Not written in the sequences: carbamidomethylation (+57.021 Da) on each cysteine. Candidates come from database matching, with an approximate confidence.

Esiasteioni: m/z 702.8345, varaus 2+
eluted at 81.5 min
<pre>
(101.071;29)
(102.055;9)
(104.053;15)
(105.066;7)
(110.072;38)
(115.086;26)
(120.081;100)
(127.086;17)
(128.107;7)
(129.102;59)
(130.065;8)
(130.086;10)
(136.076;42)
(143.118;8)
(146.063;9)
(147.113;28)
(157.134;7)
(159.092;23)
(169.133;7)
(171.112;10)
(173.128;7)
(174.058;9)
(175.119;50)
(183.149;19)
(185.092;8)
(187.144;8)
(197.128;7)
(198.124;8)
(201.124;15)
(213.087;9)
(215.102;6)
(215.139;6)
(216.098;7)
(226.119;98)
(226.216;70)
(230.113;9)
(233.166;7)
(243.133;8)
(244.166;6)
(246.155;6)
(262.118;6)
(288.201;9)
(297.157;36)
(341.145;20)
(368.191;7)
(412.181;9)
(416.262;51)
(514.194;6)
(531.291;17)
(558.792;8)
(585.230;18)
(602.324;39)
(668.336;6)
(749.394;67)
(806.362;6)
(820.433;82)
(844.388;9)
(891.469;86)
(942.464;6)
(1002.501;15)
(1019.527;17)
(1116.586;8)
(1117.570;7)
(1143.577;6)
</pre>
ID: (ac)-MDPQAAFADAVAR (prob. 0.99)
Formula: C60H93N17O20S | Calculated mass: 1403.6503 Da | Precursor mass error: +2.9 ppm | Explained intensity: 62% | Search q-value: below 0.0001 | Protein's organism: Dreissena polymorpha | Measured neutral mass: 1403.654 Da | Residues the ladder does not order: A10-V11
Explained peaks:
<pre>
(101.071;29) [imm(Q)]
(102.055;9) [?]
(104.053;15) [imm(M)]
(105.066;7) [?]
(110.072;38) [?]
(115.086;26) [?]
(120.081;100) [imm(F)]
(127.086;17) [?]
(128.107;7) [?]
(129.102;59) [?]
(130.065;8) [?]
(130.086;10) [?]
(136.076;42) [?]
(143.118;8) [int(AV-CO)]
(146.063;9) [a1]
(147.113;28) [?]
(157.134;7) [?]
(159.092;23) [?]
(169.133;7) [?]
(171.112;10) [int(AV)]
(173.128;7) [?]
(174.058;9) [b1]
(175.119;50) [y1]
(183.149;19) [?]
(185.092;8) [int(DP-CO)]
(187.144;8) [?]
(197.128;7) [?]
(198.124;8) [int(PQ-CO)]
(201.124;15) [?]
(213.087;9) [int(DP)]
(215.102;6) [?]
(215.139;6) [?]
(216.098;7) [?]
(226.119;98) [int(PQ)]
(226.216;70) [?]
(230.113;9) [?]
(233.166;7) [?]
(243.133;8) [?]
(244.166;6) [?]
(246.155;6) [y2]
(262.118;6) [?]
(288.201;9) [?]
(297.157;36) [int(PQA)]
(341.145;20) [int(DPQ)]
(368.191;7) [int(PQAA)]
(412.181;9) [int(DPQA)]
(416.262;51) [y4]
(514.194;6) [b4]
(531.291;17) [y5]
(558.792;8) [y11++]
(585.230;18) [b5]
(602.324;39) [y6]
(668.336;6) [?]
(749.394;67) [y7]
(806.362;6) [?]
(820.433;82) [y8]
(844.388;9) [?]
(891.469;86) [y9]
(942.464;6) [?]
(1002.501;15) [y10-NH3]
(1019.527;17) [y10]
(1116.586;8) [y11]
(1117.570;7) [?]
(1143.577;6) [?]
</pre>

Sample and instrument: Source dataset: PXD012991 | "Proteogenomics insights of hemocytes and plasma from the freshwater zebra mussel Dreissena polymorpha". Sample species: Dreissena polymorpha. Cleavage enzyme: trypsin. Acquisition instrument: Q Exactive.